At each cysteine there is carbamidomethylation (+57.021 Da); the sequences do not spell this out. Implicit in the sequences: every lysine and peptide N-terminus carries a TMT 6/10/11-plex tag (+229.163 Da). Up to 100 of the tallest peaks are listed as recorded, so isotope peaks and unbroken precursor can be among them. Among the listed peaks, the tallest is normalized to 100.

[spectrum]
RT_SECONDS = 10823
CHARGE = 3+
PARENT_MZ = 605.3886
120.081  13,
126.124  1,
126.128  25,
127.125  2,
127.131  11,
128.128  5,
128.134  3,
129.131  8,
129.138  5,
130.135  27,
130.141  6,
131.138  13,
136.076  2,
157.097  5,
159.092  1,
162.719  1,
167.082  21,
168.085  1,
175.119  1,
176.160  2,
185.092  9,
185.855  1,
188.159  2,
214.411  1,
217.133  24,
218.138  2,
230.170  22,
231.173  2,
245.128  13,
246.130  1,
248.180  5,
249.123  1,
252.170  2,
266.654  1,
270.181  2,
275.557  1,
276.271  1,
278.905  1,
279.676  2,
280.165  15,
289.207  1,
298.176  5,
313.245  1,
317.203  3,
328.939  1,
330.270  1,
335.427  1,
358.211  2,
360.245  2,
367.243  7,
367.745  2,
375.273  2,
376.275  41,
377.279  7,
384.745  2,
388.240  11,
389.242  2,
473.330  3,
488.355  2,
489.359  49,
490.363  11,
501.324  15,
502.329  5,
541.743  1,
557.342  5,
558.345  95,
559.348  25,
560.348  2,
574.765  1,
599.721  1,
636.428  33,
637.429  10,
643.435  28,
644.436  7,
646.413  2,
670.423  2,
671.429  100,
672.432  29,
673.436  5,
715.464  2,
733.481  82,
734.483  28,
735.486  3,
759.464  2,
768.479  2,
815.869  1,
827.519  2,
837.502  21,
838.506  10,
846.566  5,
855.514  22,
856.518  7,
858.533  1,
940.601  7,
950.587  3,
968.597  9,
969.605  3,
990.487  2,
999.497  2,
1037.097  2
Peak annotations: y1 +K = 376.275; y2 +L = 489.359; y3 +F = 636.428; y4 +P = 733.481; y4++ = 367.243; y5 +L = 846.566; b1 +S = 317.203; b2 +A = 388.240; b3 +L = 501.324; b4 +G = 558.345; b5 +I = 671.429; b6 +P = 768.479; b7 +S = 855.514; b8 +L = 968.597; b7-H2O = 837.502; b8-H2O = 950.587; a1 = 289.207; a2 = 360.245; a3 = 473.330; a5 = 643.435; a7 = 827.519; a8 = 940.601; int. PS-CO = 157.097; int. PS-H2O = 167.082; int. PS = 185.092; int. PF-CO = 217.133; int. PF = 245.128; int. IPS-H2O = 280.165; int. IPS = 298.176; int. LPF = 358.211; imm F = 120.081; whole tag = 230.170; reporter = 126.124; reporter = 126.128; reporter = 127.125; reporter = 127.131; reporter = 128.128; reporter = 128.134; reporter = 129.131; reporter = 129.138; reporter = 130.135; reporter = 130.141; reporter = 131.138; int. PS-H2O isotope = 168.085; int. PF-CO isotope = 218.138; whole tag isotope = 231.173; int. PF isotope = 246.130; y4++ isotope = 367.745; y1 isotope = 377.279; b2 isotope = 389.242; y2 isotope = 490.363; b3 isotope = 502.329; b4 isotope = 559.348; b4 2nd isotope = 560.348; y3 isotope = 637.429; a5 isotope = 644.436; b5 isotope = 672.432; b5 2nd isotope = 673.436; y4 isotope = 734.483; y4 2nd isotope = 735.486; b7-H2O isotope = 838.506; b7 isotope = 856.518; b8 isotope = 969.605
Candidate sequences:
#1 SALGIPSLLPFLK: 0.99
Molecular formula: C82[13C]8H150N16[15N]2O20
Monoisotopic mass: 1813.1483 Da
Mass error: -2.4 ppm
Explained intensity: 94%
Bonds covered: 12 of 12
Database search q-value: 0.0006
Cleavage: one end was not made by the enzyme
Residues whose order the peaks leave open: none

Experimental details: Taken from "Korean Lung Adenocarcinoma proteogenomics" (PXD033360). Organism: Homo sapiens. Sample details: material: lung tissue; clinical group: never-smoker lung adenocarcinoma without EGFR or ALK alteration; extract: tryptic peptides, high-pH reversed-phase fraction, global proteome; fraction: 14. Proteins were cut into peptides with trypsin. Fragmentation: HCD; instrument: Q Exactive.